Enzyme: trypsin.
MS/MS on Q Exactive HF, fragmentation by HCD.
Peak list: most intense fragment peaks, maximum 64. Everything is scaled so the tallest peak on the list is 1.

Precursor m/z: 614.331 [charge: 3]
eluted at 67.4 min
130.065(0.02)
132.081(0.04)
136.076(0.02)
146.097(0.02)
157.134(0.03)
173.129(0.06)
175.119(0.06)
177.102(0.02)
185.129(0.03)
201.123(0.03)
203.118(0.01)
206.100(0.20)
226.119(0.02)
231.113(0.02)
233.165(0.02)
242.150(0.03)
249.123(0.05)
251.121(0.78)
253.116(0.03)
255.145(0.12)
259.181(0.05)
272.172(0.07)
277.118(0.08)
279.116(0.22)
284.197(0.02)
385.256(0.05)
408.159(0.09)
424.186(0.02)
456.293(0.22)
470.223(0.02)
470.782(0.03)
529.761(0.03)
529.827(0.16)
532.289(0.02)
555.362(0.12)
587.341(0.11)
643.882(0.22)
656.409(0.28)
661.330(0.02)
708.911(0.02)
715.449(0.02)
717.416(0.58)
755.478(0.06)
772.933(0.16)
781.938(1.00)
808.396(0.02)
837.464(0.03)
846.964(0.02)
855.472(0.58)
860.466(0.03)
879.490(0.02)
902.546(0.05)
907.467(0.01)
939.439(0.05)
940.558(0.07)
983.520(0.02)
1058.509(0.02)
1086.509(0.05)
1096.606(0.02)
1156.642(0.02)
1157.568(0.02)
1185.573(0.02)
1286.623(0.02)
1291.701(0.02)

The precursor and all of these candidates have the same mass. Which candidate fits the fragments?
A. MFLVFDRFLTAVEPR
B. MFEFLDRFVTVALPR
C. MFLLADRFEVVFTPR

B. Count the b and y ions that match: 5 for A, 21 for B and 5 for C.

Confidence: high
Fragment annotation:
* 157.134 = internal AL-CO
* 173.129 = internal VT-CO
* 175.119 = y1
* 185.129 = internal AL
* 201.123 = internal VT
* 249.123 = internal FE-CO
* 251.121 = a2
* 255.145 = y2-NH3
* 272.172 = y2
* 277.118 = internal FE
* 279.116 = b2
* 284.197 = internal VAL
* 385.256 = y3
* 408.159 = b3
* 424.186 = internal FEF
* 456.293 = y4
* 470.223 = b7^2
* 529.827 = y9^2
* 532.289 = internal FLDR
* 555.362 = y5
* 587.341 = y10^2
* 643.882 = y11^2
* 656.409 = y6
* 708.911 = y12-NH3^2
* 717.416 = y12^2
* 755.478 = y7
* 772.933 = y13-H2O^2
* 781.938 = y13^2
* 846.964 = y14-NH3^2
* 855.472 = y14^2
* 902.546 = y8
* 939.439 = b7
* 1058.509 = a8
* 1086.509 = b8
* 1156.642 = y10-NH3
* 1185.573 = b9
* 1286.623 = b10